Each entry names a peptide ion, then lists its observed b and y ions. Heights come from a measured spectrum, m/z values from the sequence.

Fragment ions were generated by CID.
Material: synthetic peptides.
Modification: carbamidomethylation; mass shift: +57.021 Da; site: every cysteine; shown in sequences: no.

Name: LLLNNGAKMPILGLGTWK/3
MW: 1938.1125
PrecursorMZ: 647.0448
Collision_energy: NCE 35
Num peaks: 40
227.175 11 b2
246.134 1 y4^2
333.192 2 y2
340.259 5 b3
387.729 4 y7^2
412.753 3 b8^2
434.240 6 y3
454.302 6 b4
478.273 2 b9^2
491.261 10 y4
492.797 47 y9^2
526.800 4 b10^2
558.318 10 y10^2
568.345 2 b5
583.342 14 b11^2
604.345 12 y5
622.365 4 y11^2
625.367 8 b6
639.884 3 b12^2
657.884 1 y12^2
661.367 36 y6
668.394 2 b13^2
686.394 2 y13^2
696.404 2 b7
724.937 4 b14^2
743.416 12 y14^2
753.447 1 b15^2
774.451 30 y7
800.437 22 y15^2
803.971 3 b16^2
824.499 7 b8
856.979 100 y16^2
887.535 5 y8
897.011 3 b17^2
913.521 7 y17^2
955.539 17 b9
984.588 18 y9
1052.592 2 b10
1115.628 2 y10
1165.676 2 b11

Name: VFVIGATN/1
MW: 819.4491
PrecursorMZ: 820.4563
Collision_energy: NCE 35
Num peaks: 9
247.144 1 b2
346.213 22 b3
362.167 6 y4
459.297 24 b4
475.251 76 y5
516.318 14 b5
574.320 24 y6
587.355 100 b6
688.403 81 b7

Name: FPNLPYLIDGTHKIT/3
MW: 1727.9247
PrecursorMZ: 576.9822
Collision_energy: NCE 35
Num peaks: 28
233.150 2 y2
245.128 29 b2
328.690 20 y6^2
359.171 4 b3
361.245 7 y3
386.203 13 y7^2
442.745 16 y8^2
472.255 16 b4
498.303 38 y4
499.287 33 y9^2
569.308 38 b5
599.351 7 y5
629.346 98 y11^2
656.373 18 y6
684.851 11 b12^2
685.888 36 y12^2
732.372 29 b6
742.909 100 y13^2
748.898 60 b13^2
771.400 27 y7
791.435 73 y14^2
805.440 38 b14^2
845.456 33 b7
884.484 9 y8
958.540 7 b8
997.568 2 y9
1073.567 7 b9
1257.684 2 y11

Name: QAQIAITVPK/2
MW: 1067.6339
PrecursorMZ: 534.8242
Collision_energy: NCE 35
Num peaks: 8
244.166 50 y2
343.234 21 y3
444.282 57 y4
557.366 57 y5
628.403 100 y6
741.487 29 y7
825.483 7 b8
869.545 21 y8

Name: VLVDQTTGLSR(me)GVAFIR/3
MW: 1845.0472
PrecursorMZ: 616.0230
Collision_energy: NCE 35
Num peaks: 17
213.160 6 b2
312.228 2 b3
416.761 1 y7^2
427.255 1 b4
460.277 2 y8^2
506.309 3 y4
545.330 12 y10^2
555.314 1 b5
592.835 2 b11^2
595.854 5 y11^2
646.378 10 y12^2
662.398 3 y6
670.880 1 b13^2
710.407 11 y13^2
767.920 17 y14^2
817.455 100 y15^2
873.997 4 y16^2

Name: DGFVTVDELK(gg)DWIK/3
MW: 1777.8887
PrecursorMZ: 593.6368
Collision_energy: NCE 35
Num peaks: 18
260.197 1 y2
320.124 24 b3
402.224 7 y5^2
419.193 10 b4
446.276 2 y3
458.766 3 y6^2
520.240 3 b5
523.287 3 y7^2
561.303 5 y4
580.801 10 y8^2
630.335 22 y9^2
680.859 80 y10^2
730.393 100 y11^2
734.336 1 b7
760.357 3 b12^2
803.441 17 y5
816.899 2 b13^2
832.438 2 y13^2

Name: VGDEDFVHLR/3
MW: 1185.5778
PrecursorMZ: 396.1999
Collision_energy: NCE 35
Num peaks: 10
157.097 3 b2
213.135 1 y3^2
288.203 2 y2
336.203 5 y5^2
425.262 4 y3
458.238 5 y7^2
516.194 23 b5
524.330 2 y4
544.262 100 y9^2
663.262 1 b6

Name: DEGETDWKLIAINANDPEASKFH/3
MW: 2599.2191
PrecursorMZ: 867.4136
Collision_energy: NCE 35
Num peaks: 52
302.098 3 b3
303.145 7 y2
408.206 43 y7^2
431.240 9 y3
465.719 4 y8^2
481.199 1 b8^2
518.272 6 y4
522.741 4 y9^2
532.189 3 b5
558.259 8 y10^2
589.309 16 y5
594.283 1 b10^2
615.281 15 y11^2
629.801 8 b11^2
647.216 7 b6
671.823 14 y12^2
686.343 6 b12^2
707.341 19 y13^2
718.352 8 y6
743.365 4 b13^2
763.884 8 y14^2
778.883 15 b14^2
815.405 100 y7
820.426 17 y15^2
833.295 14 b7
835.905 10 b15^2
884.473 8 y16^2
893.418 6 b16^2
930.432 16 y8
941.945 4 b17^2
961.390 7 b8
977.513 27 y17^2
1006.466 3 b18^2
1035.026 10 y18^2
1041.984 2 b19^2
1044.474 24 y9
1074.474 16 b9
1085.550 36 y19^2
1115.512 17 y10
1149.548 7 b21^2
1178.582 27 y21^2
1187.558 30 b10
1223.082 45 b22^2
1229.555 22 y11
1243.103 2 y22^2
1258.595 28 b11
1342.639 4 y12
1371.679 21 b12
1413.676 4 y13
1485.722 3 b13
1670.802 2 b15
1785.829 15 b16